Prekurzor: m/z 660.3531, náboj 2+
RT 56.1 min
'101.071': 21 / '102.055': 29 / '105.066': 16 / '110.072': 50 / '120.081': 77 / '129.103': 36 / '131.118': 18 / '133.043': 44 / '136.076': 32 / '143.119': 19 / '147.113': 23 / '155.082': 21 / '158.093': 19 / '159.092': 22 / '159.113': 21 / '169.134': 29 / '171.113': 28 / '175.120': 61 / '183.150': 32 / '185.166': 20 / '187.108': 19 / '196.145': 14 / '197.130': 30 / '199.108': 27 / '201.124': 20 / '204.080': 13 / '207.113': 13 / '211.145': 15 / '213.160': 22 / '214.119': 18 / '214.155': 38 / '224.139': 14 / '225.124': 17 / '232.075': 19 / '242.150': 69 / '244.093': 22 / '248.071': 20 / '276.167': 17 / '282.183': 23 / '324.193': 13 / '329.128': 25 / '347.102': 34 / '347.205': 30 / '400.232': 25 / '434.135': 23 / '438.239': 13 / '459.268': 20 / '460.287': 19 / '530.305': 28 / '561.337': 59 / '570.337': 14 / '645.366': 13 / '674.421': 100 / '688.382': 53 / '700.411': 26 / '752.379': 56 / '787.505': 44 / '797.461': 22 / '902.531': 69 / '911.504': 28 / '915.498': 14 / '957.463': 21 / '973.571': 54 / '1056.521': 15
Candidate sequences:
1. VSC[Carbamidomethyl]ADIITLATR (highly likely, 85%)
2. VSC[Carbamidomethyl]ADILTLATR (less likely, 10%)
Chemical formula: C55H98N16O19S; Monoisotopic mass: 1318.6915 Da; Neutral mass: 1318.692 Da; Order not fixed by the main ion series: V1-S2
Ions assigned under the best match: {"imm(C(cam))": 133.043, "y1-NH3+": 158.093, "a2+": 159.113, "y1+": 175.120, "b2+": 187.108, "y2+": 276.167, "b3-H2O+": 329.128, "internal C[Carbamidomethyl]AD": 347.102, "y3+": 347.205, "internal SC[Carbamidomethyl]AD": 434.135, "y4+": 460.287, "y5+": 561.337, "y6+": 674.421, "y7+": 787.505, "y8+": 902.531, "y9+": 973.571}

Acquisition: Peptides were produced with trypsin as the protease. Precursors were fragmented using HCD; instrument: Q Exactive.